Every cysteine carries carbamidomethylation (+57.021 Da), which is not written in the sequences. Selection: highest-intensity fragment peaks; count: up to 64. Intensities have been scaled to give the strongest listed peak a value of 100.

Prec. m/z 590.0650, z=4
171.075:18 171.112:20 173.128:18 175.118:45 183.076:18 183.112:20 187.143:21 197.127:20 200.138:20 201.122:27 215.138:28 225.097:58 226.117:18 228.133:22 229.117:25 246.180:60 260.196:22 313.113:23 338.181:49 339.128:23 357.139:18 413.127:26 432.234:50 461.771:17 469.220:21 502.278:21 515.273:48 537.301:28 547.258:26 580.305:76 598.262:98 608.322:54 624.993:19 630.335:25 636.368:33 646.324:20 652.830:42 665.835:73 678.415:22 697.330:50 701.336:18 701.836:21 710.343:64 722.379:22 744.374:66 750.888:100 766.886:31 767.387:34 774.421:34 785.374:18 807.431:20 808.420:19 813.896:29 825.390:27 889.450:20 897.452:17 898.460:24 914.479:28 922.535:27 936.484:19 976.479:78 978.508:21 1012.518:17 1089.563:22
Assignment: RPFTQNLGLDSVGIELDNRGR
Confidence in the match: almost certain
PTMs: none | Molecular formula: C100H165N33O33 | Calculated mass: 2356.2248 Da | Precursor mass error: +2.6 ppm | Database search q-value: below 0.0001 | Organism: Sparus aurata | Stretches of unproven order: R1-T4, S11-V12, G13-G20
Fragment matches:
750.89 y14^2
665.84 y12^2
744.37 b6
608.32 y11^2
515.27 y9^2
175.12 y1
914.48 b8
630.34 b5
722.38 y13^2
502.28 b4
807.43 y15^2
1012.52 y9-NH3
897.45 b8-NH3

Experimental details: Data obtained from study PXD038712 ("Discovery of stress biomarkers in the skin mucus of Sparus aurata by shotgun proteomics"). Sample origin: Sparus aurata. Conditions of this sample: material: skin mucus; treatment: hypoxia. Proteins were subjected to digestion with trypsin. Acquisition instrument: Q Exactive.